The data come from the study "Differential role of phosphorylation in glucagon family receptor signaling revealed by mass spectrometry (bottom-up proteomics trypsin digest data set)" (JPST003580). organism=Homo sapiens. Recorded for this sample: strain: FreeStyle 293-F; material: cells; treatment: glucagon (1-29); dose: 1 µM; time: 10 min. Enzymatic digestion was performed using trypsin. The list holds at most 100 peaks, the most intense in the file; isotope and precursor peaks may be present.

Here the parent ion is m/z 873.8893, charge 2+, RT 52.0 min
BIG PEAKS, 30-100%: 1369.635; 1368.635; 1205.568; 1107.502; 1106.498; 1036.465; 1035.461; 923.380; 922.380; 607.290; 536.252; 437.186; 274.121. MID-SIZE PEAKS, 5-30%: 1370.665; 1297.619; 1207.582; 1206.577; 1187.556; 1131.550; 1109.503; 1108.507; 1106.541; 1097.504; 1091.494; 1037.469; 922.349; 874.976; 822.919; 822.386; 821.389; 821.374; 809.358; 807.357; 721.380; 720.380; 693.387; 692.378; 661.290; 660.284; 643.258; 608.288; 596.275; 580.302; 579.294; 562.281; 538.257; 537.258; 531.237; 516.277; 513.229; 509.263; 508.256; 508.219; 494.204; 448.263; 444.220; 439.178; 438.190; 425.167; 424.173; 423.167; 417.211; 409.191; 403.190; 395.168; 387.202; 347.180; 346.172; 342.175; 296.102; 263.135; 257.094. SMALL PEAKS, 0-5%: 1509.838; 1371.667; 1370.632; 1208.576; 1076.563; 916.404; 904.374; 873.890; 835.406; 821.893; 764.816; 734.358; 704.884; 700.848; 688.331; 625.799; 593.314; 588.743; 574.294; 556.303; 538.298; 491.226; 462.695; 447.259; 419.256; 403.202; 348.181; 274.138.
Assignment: unidentified
Precursor neutral mass: 1745.764 Da